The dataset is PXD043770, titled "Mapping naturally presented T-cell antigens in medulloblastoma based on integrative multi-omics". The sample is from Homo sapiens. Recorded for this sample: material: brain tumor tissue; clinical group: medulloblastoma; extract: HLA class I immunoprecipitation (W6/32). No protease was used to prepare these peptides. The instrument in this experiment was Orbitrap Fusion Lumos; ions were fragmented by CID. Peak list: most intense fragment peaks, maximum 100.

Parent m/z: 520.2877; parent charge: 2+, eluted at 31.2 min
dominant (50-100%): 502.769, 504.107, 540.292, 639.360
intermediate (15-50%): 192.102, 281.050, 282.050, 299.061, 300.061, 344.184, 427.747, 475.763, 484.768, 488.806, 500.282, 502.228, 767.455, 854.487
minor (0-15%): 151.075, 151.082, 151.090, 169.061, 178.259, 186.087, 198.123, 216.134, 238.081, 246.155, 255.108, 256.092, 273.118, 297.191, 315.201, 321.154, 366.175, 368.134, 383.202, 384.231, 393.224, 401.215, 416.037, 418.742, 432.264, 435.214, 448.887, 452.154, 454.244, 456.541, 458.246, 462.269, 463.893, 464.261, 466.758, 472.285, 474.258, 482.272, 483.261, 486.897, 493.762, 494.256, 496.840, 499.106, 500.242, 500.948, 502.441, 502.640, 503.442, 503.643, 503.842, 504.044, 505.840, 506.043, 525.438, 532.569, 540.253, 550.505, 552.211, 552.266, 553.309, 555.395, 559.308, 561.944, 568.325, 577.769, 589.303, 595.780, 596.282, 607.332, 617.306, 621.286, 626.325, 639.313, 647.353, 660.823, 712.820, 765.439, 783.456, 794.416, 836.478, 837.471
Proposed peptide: GQSKVFFRA
How sure: 99%
Monoisotopic mass: 1038.5611 Da
Backbone bonds with an ion: 7 of 8
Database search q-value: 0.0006
From protein: Myosin-9 (MYH9, P35579)
Residues whose order the peaks leave open: G1-Q2
Explained peaks: [(169.061, "b_2-NH3"), (186.087, "b_2"), (198.123, "int(SK-H2O)"), (216.134, "int(SK)"), (246.155, "y_2"), (255.108, "b_3-H2O"), (256.092, "b_3-NH3"), (273.118, "b_3"), (297.191, "int(SKV-H2O)"), (315.201, "int(SKV)"), (383.202, "b_4-H2O"), (384.231, "y_6²⁺"), (393.224, "y_3"), (401.215, "b_4"), (418.742, "y_7-H2O²⁺"), (427.747, "y_7²⁺"), (462.269, "int(SKVF)"), (466.758, "b_8-H2O²⁺"), (472.285, "a_5"), (475.763, "b_8²⁺"), (482.272, "b_5-H2O"), (500.282, "b_5"), (540.292, "y_4"), (639.360, "y_5"), (647.353, "b_6"), (767.455, "y_6"), (794.416, "b_7"), (836.478, "y_7-H2O"), (854.487, "y_7")]